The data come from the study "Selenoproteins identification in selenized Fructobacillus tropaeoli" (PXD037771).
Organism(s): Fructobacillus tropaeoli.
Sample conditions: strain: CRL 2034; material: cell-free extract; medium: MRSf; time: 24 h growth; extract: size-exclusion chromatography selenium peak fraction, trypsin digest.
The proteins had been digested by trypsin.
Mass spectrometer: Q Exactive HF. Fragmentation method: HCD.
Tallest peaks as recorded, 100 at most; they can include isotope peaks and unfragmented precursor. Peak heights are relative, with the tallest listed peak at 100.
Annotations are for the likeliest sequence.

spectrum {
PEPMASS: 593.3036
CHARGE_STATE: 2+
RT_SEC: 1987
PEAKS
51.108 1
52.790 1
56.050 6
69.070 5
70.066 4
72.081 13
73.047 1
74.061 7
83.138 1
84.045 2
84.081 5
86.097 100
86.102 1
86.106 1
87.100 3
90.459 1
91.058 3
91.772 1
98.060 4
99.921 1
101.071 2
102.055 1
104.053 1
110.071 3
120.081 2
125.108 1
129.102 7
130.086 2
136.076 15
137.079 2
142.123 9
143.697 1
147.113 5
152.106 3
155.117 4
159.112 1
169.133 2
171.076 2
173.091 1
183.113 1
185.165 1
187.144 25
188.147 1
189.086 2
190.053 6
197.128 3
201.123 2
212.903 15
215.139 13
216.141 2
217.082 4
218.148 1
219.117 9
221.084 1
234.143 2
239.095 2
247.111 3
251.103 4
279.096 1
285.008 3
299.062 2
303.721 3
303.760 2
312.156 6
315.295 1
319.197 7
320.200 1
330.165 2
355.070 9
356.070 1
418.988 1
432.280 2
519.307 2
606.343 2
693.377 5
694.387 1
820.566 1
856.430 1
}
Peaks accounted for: 86.097 is Imm-L/I, 187.144 is a2, 136.076 is Imm-Y, 215.139 is b2, 319.197 is y3, 129.102 is y1-H2O, 74.061 is Imm-T, 312.156 is b3-H2O, 84.081 is Imm-K-NH3, 147.113 is y1, 693.377 is y7, 217.082 is internal TD, 251.103 is internal YS, 197.128 is b2-H2O, 87.100 is Imm-L/I isotope, 330.165 is b3, 606.343 is y6, 201.123 is y2-NH3, 130.086 is y1-NH3, 216.141 is b2 isotope, 519.307 is y5, 432.280 is y4, 137.079 is Imm-Y isotope, 189.086 is internal TD-CO, 188.147 is a2 isotope, 856.430 is y8, 279.096 is internal DY, 218.148 is y2, 173.091 is internal TA, 320.200 is y3 isotope
Ranking:
- ITDYSSSITAK | firm, 99%
Precursor error: +0.1 ppm; Matched intensity: 62%; Backbone bonds with an ion: 9 of 10; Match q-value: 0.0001; Species: Fructobacillus tropaeoli; Precursor neutral mass: 1184.593 Da; Residues the ladder does not order: I1-T2